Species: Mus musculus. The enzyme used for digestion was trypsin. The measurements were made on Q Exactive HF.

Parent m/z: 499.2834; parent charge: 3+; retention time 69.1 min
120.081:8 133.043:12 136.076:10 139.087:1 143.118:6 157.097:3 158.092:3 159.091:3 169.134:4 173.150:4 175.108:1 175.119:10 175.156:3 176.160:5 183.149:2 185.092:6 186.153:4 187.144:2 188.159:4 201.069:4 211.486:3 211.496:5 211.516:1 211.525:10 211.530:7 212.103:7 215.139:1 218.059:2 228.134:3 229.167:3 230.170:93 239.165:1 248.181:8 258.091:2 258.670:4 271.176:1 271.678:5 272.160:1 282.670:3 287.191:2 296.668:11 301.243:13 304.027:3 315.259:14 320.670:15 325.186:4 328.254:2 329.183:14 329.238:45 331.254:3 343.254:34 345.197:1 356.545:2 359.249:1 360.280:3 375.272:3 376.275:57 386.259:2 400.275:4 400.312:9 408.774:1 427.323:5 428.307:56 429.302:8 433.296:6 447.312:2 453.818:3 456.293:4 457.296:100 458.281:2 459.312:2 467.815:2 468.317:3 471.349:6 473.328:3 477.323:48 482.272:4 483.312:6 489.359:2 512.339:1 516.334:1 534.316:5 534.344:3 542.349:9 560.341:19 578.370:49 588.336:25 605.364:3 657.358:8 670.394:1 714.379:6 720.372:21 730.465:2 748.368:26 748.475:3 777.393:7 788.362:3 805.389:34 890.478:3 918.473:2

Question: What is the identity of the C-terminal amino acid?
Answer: Residue: lysine (K).

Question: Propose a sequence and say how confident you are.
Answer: [TMT6plex]-INMC[Carbamidomethyl]GLTTK[TMT6plex]
Confidence in the match: 99%

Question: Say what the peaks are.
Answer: 457.296 = b2; 230.170 = intact tag; 376.275 = y1; 578.370 = y3; 477.323 = y2; 343.254 = b1; 805.389 = b5; 748.368 = b4; 588.336 = b3; 720.372 = a4; 560.341 = a3; 315.259 = a1; 133.043 = imm(C(cam)); 429.302 = a2; 777.393 = a5; 748.475 = y5; 890.478 = a6; 788.362 = b5-NH3; 730.465 = y5-H2O; 218.059 = int C[Carbamidomethyl]G; 459.312 = y2-H2O; 918.473 = b6; 187.144 = int LT-CO; 272.160 = int GLT; 359.249 = y1-NH3; 215.139 = int LT; 239.165 = y2^2+

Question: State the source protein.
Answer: Aspartate aminotransferase, cytoplasmic (Got1, P05201), residues 388 to 396.

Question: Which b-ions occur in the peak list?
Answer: b1, b2, b3, b4, b5 and b6.

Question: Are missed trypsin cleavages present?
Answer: Count: 0.

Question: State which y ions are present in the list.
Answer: y1, y2, y3 and y5.